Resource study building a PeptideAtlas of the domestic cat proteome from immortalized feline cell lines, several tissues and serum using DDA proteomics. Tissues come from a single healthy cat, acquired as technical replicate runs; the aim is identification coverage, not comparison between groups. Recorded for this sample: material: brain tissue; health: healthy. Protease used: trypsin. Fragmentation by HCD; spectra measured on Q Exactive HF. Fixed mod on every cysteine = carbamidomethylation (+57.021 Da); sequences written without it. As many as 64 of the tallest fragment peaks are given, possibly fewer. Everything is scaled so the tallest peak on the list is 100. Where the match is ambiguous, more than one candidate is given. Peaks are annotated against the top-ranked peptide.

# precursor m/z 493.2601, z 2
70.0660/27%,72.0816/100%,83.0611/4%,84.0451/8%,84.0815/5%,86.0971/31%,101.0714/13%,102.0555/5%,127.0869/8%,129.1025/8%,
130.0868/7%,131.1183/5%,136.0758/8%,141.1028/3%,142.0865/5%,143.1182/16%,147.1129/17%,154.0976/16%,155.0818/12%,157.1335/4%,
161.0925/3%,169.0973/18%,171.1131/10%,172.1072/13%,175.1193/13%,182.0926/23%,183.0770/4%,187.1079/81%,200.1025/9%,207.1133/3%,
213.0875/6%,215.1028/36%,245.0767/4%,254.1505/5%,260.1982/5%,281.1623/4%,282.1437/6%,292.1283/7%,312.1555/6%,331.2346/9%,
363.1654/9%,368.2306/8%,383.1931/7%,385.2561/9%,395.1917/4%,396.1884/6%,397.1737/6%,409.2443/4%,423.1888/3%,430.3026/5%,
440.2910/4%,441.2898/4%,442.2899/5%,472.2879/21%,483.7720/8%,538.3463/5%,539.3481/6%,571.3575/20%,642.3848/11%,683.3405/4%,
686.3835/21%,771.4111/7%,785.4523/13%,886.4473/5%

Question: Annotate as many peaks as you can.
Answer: 147.1129 y1, 260.1982 y2, 331.2346 y3, 430.3026 y4, 642.3848 y6, 886.4473 y8, 215.1028 b2, 129.1025 y1-H2O, 130.0868 y1-NH3, 423.1888 b4-H2O, 187.1079 a2, 143.1182 int VA-CO, 171.1131 int VA, 213.0875 int PD, 245.0767 int DE, 312.1555 int PDV, 383.1931 int PDVA, 70.0660 immonium P, 72.0816 immonium V, 84.0451 immonium E-H2O, 84.0815 immonium K-NH3, 86.0971 immonium L/I, 102.0555 immonium E

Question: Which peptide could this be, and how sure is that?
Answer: VDEPDVALK
ID confidence: 0.99

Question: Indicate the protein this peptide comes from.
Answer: Protein transport protein Sec31A (SEC31A, A0ABI7YAX8), residues 511 to 519.

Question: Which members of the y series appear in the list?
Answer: y1, y2, y3, y4, y6 and y8.

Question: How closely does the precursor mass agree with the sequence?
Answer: The theoretical value, m/z 493.2637, yields a relative error of -7.2 ppm.

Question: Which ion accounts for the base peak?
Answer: m/z 72.0816 corresponds to immonium V, i.e. the immonium ion of valine.